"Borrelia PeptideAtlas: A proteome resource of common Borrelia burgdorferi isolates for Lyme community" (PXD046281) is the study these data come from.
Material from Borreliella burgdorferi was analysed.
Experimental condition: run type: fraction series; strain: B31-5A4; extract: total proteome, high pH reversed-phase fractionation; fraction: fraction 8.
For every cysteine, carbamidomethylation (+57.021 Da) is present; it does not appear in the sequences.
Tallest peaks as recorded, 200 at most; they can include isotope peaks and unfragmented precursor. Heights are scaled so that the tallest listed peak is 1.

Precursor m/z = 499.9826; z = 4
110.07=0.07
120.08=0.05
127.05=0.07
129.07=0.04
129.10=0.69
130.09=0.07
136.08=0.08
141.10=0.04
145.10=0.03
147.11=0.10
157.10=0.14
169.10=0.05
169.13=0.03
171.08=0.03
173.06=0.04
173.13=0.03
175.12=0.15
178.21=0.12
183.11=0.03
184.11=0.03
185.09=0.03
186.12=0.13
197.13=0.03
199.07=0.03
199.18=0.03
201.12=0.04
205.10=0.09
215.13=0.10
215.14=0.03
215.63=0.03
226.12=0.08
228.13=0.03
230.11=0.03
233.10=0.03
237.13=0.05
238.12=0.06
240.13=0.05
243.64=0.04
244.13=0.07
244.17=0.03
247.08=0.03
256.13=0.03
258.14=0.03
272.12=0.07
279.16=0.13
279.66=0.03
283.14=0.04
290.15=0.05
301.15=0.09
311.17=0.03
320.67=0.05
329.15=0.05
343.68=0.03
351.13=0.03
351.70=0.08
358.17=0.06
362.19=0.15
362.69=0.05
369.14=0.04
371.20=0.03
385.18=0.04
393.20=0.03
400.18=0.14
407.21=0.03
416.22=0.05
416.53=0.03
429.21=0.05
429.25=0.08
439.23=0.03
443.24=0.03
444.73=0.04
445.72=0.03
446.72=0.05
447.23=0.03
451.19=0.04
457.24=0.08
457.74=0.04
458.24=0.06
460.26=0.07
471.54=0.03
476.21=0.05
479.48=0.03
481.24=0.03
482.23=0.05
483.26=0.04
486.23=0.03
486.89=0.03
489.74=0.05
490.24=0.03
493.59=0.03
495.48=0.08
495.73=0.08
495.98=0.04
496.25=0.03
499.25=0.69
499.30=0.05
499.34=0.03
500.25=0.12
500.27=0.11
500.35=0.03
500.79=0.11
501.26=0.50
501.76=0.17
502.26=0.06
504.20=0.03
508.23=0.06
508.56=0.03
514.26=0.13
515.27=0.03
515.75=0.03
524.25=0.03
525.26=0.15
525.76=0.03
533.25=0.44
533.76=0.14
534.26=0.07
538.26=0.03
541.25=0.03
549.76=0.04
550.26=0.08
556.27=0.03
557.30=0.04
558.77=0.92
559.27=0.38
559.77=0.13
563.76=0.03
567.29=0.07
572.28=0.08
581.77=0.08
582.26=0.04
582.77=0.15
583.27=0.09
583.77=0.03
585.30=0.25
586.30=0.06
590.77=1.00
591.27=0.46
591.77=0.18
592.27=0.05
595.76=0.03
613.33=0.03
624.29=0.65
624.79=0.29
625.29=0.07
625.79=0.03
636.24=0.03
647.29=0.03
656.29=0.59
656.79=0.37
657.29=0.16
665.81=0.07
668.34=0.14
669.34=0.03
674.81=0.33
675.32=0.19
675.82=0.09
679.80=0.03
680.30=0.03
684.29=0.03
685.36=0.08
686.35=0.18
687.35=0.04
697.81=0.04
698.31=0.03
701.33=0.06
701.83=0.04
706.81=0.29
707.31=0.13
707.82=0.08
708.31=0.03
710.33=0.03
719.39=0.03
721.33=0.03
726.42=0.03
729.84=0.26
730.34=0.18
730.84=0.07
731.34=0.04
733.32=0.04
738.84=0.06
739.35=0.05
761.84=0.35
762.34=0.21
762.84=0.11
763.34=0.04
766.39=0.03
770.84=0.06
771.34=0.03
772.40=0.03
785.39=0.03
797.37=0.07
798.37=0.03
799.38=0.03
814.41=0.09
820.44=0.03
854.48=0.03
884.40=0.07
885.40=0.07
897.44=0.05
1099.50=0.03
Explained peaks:
- 175.12: y1 +R
- 460.26: y3 +RE
- 351.70: y5++ +LE
- 416.22: y6++ +E
- 489.74: y7++ +M[+15.9949]
- 533.25: y8++ +S
- 590.77: y9++ +D
- 656.29: y10++ +M
- 706.81: y11++ +T
- 471.54: y11+++
- 770.84: y13++ +GA
- 186.12: b2 +GK
- 301.15: b3 +D
- 358.17: b4 +G
- 457.24: b5 +V
- 514.26: b6 +G
- 585.30: b7 +A
- 686.35: b8 +T
- 343.68: b8++
- 443.24: y3-NH3
- 572.28: y4-NH3
- 685.36: y5-NH3
- 814.41: y6-NH3
- 407.21: y6-H2O++
- 457.74: y7-CH4SO++
- 501.26: y8-CH4SO++
- 524.25: y8-H2O++
- 558.77: y9-CH4SO++
- 581.77: y9-H2O++
- 582.26: y9-NH3++
- 624.29: y10-CH4SO++
- 674.81: y11-CH4SO++
- 697.81: y11-H2O++
- 733.32: y12-H2O++
- 738.84: y13-CH4SO++
- 761.84: y13-H2O++
- 169.10: b2-NH3
- 283.14: b3-H2O
- 171.08: b4-NH3++
- 439.23: b5-H2O
- 496.25: b6-H2O
- 567.29: b7-H2O
- 668.34: b8-H2O
- 429.25: a5
- 557.30: a7
- 495.48: precursor-H2O++++
- 495.73: precursor-NH3++++
- 129.07: int(GA)
- 129.10: int(GV-CO)
- 157.10: int(GV)
- 173.06: int(DG)
- 205.10: int(TM-CO)
- 228.13: int(VGA)
- 230.11: int(GAT)
- 233.10: int(TM)
- 244.13: int(KD)
- 247.08: int(MD)
- 272.12: int(DGV)
- 329.15: int(DGVG)
- 490.24: y7++ M+1
- 495.98: precursor-NH3++++ M+1
- 501.76: y8-CH4SO++ M+1
- 502.26: y8-CH4SO++ M+2
- 515.27: b6 M+1
- 533.76: y8++ M+1
- 534.26: y8++ M+2
- 559.27: y9-CH4SO++ M+1
- 559.77: y9-CH4SO++ M+2
- 586.30: b7 M+1
- 591.27: y9++ M+1
- 591.77: y9++ M+2
- 592.27: y9++ M+3
- 624.79: y10-CH4SO++ M+1
- 625.29: y10-CH4SO++ M+2
- 625.79: y10-CH4SO++ M+3
- 656.79: y10++ M+1
- 657.29: y10++ M+2
- 669.34: b8-H2O M+1
- 675.32: y11-CH4SO++ M+1
- 675.82: y11-CH4SO++ M+2
- 687.35: b8 M+1
- 698.31: y11-H2O++ M+1
- 707.31: y11++ M+1
- 707.82: y11++ M+2
- 708.31: y11++ M+3
- 739.35: y13-CH4SO++ M+1
- 762.34: y13-H2O++ M+1
- 762.84: y13-H2O++ M+2
- 763.34: y13-H2O++ M+3
- 771.34: y13++ M+1
Top hit: GKDGVGATMDSM[+15.9949]ELERER
Confidence: 98%
Other contenders: none close
Matched intensity: 67%; Bonds covered: 14 of 17; Precursor neutral mass: 1995.901 Da; Order taken from the database: G1-K2, L14-E15, R16-E17